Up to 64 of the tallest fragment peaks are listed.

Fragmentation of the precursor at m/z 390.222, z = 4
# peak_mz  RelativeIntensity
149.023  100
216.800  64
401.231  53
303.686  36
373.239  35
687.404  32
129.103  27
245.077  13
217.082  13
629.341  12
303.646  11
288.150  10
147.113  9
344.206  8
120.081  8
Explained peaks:
y1 +K 147.113
y6 687.404
y6++ 344.206
b2 +RM 288.150
b3 +I 401.231
b5 +ID 629.341
y1-H2O 129.103
a3 373.239
Candidates:
- RMIIDEIPDSLKK: 90%
Intensity explained: 43%; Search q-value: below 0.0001; From protein: NCS2 family permease (IGS65_005830, A0AAX1K1M6); Position in protein: 120-132; Order taken from the database: R1-M2, I4-D5, E6-I7, P8-K12

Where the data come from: The sample was obtained from Streptococcus mutans serotype C. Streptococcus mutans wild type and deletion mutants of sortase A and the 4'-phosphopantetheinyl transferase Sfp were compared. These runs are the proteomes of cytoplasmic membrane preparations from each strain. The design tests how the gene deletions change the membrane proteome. Sample details: material: cytoplasmic membrane; medium: Terleckyj defined medium; genotype: wild type. Proteins were digested with trypsin. The instrument used was Q Exactive HF.